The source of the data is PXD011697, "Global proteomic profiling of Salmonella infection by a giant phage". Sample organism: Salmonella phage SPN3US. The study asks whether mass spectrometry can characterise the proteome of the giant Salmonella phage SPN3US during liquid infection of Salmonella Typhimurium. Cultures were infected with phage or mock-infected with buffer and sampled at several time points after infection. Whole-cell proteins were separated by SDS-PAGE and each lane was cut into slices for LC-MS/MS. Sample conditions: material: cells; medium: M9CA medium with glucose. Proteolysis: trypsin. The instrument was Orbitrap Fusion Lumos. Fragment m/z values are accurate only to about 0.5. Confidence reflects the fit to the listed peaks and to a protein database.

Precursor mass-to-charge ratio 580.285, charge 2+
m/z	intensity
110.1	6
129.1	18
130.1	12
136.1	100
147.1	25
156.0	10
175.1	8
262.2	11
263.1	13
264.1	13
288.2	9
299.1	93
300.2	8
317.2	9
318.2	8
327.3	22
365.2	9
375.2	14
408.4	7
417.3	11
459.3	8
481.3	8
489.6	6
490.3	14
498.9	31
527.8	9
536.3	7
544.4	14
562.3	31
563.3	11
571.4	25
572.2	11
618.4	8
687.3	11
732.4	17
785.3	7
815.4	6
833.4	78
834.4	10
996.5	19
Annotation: a(2) = 299.1; y(7) = 833.4; y(8)^2+ = 498.9; precursor-18^2+ = 571.4; y(1) = 147.1; b(2) = 327.3; y(8) = 996.5; y(1)-18 = 129.1; y(6) = 732.4; y(4) = 490.3; y(3) = 375.2; y(7)^2+ = 417.3; y(2) = 262.2; y(7) isotope = 834.4; y(5) = 618.4; y(7)-18^2+ = 408.4; b(6) = 785.3; y(7)-18 = 815.4; y(8)-18^2+ = 489.6
Putative peptide: YYTNKDLDK (confident, 99%)
Modifications: none
Elemental formula: C52H78N12O18
Bond coverage: 8 of 8
Protein: Putative major capsid protein (SPN3US_0075, G5DEG8)
Taxon: Salmonella phage
Neutral mass: 1158.555 Da
Cleavage: one end was not made by the enzyme
Order not shown by the fragments: none